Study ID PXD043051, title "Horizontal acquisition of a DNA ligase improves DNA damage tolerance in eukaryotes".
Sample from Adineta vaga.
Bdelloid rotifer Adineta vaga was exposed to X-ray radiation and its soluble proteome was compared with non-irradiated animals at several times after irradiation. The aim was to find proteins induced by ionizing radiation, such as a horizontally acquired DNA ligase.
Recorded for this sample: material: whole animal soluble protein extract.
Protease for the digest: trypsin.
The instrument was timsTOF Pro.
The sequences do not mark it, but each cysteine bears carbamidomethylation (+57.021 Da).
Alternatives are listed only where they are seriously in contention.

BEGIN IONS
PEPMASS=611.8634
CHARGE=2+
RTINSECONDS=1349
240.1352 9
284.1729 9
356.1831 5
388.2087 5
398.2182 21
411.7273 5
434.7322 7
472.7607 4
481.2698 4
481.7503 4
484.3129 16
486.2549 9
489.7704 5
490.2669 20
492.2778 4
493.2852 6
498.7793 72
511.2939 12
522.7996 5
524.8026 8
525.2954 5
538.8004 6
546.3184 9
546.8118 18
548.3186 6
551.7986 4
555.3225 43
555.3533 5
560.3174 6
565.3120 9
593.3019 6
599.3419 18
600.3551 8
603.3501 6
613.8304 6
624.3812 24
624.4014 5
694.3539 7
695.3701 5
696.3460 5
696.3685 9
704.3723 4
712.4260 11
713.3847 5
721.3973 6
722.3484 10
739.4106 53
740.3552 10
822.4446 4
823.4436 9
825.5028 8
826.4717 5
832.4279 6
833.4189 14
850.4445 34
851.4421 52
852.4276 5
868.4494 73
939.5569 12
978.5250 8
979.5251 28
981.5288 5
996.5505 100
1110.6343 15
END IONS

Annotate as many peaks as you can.
284.1729 → y2
398.2182 → y3
434.7322 → y7(2+)
484.3129 → b4
486.2549 → internal-LKED
489.7704 → y8-18(2+)
490.2669 → y8-17(2+)
498.7793 → y8(2+)
511.2939 → y4
538.8004 → b9(2+)
546.3184 → y9-18(2+)
546.8118 → y9-17(2+)
555.3225 → y9(2+)
599.3419 → b5
603.3501 → prec-17(2+)
624.3812 → y5
712.4260 → b6
721.3973 → y6-18
739.4106 → y6
825.5028 → b7
850.4445 → y7-18
851.4421 → y7-17
868.4494 → y7
939.5569 → b8
978.5250 → y8-18
979.5251 → y8-17
996.5505 → y8

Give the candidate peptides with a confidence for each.
ILKEDLLNHK [confident]

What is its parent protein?
Dihydrolipoamide acetyltransferase component of pyruvate dehydrogenase complex (EDS130_LOCUS21296, A0A814QXU2, Adineta ricciae), residues 236 to 245; the same sequence is also encoded elsewhere (other genes: 8).

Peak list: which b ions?
b4, b5, b6, b7, b8 and b9.

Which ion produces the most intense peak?
Peak m/z 996.5505 -> y8: the last 8 residues (KEDLLNHK), charge 1+.